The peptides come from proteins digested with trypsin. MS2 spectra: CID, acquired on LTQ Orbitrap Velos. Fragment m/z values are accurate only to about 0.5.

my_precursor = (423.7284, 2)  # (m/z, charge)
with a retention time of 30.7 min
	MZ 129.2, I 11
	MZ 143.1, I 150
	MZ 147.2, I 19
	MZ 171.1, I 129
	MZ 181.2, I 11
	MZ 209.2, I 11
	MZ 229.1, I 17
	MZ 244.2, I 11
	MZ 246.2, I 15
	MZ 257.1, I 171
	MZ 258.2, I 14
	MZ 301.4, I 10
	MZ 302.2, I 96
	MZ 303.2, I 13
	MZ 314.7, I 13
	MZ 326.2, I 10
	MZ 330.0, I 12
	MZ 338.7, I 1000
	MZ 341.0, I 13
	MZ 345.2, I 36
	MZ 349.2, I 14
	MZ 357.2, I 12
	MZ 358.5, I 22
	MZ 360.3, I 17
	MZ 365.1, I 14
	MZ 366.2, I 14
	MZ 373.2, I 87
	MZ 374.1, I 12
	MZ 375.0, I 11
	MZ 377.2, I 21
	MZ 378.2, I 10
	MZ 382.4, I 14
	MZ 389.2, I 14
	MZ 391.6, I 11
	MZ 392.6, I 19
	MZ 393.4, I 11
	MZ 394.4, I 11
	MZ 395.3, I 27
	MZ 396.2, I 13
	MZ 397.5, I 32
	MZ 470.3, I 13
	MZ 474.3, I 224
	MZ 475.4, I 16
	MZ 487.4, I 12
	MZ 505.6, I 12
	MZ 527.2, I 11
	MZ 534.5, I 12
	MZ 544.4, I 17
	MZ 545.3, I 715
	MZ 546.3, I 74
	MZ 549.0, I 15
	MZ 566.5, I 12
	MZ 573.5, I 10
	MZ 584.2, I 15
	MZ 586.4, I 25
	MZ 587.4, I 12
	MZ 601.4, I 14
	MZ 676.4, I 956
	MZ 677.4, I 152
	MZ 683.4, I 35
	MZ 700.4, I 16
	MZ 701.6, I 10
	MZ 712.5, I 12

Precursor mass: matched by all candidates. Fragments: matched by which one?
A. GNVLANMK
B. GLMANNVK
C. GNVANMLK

B
Matched b and y ions per candidate: 4 for A, 14 for B and 6 for C.

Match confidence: firm
Explained peaks: [(143.1, "a2"), (171.1, "b2"), (302.2, "b3"), (338.7, "y6²⁺"), (345.2, "a4"), (373.2, "b4"), (374.1, "b4+i"), (395.3, "y7²⁺"), (474.3, "y4"), (475.4, "y4+i"), (545.3, "y5"), (546.3, "y5+i"), (676.4, "y6"), (677.4, "y6+i"), (683.4, "b7-NH3")]